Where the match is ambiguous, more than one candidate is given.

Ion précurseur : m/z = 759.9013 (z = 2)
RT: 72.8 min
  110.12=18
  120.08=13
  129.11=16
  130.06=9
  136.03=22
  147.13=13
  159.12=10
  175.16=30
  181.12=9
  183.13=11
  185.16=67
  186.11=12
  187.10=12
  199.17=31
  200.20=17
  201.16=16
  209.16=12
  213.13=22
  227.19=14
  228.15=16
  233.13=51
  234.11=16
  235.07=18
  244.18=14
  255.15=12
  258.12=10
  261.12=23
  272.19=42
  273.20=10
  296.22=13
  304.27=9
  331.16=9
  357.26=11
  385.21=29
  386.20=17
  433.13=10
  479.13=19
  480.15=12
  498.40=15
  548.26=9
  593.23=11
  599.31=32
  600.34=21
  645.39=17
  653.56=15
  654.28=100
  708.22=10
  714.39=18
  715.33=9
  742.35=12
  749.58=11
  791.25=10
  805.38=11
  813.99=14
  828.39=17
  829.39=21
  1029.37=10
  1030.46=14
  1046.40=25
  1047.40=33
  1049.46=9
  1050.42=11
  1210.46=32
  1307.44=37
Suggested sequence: VIPYW(diox)NDTILPR (confidence 90%)
Molecular formula: C71H107N17O20; Monoisotopic mass: 1517.7878 Da; Error: +0.1 ppm; Cleavages seen: 9 of 11; Neutral mass: 1517.788 Da
Explained peaks:
mz,ion
136.03,imm. Y
175.16,y1
185.16,a2
213.13,b2
255.15,y2-NH3
272.19,y2
385.21,y3
498.40,y4
599.31,y5
654.28,y10++
714.39,y6
715.33,y6 13C
805.38,b6
828.39,y7
1046.40,y8

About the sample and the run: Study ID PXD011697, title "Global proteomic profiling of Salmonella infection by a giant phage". Origin (species): Salmonella phage SPN3US. Recorded for this sample: material: cells; medium: M9CA medium with glucose. enzyme=trypsin. These spectra were measured on Orbitrap Fusion Lumos. The fragment scans are low resolution (about ±0.5 m/z).